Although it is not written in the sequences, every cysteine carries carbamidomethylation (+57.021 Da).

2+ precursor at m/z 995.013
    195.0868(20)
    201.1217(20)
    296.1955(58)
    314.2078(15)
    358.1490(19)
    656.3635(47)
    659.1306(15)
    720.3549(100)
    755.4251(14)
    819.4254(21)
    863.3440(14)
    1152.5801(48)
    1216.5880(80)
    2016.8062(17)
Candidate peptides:
* LSLVTGTTPGQDVPLSM[Oxidation]EK (probable)
Chemical formula: C85H145N21O31S; Calculated mass: 1988.0136 Da; Share of listed intensity explained: 83%; Bond coverage: 5 of 18; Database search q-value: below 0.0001; Source protein: valine--tRNA ligase (PANT1444_LOCUS8774, A0A7S0HG63); Protein's organism: Phaeocystis antarctica; Neutral mass: 1988.011 Da; Order taken from the database: L1-S2, V4-T8, P9-D12, P14-K19
Matched peaks:
720.3549	y(6)
1216.5880	y(11)
296.1955	b(3)-H2O
1152.5801	b(12)-H2O
656.3635	y(6)-CH4SO
819.4254	y(7)
201.1217	b(2)
314.2078	b(3)
755.4251	b(8)-H2O

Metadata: The origin of the sample is Phaeocystis antarctica. Protease for the digest: trypsin. Tandem mass spectra were obtained on Q Exactive.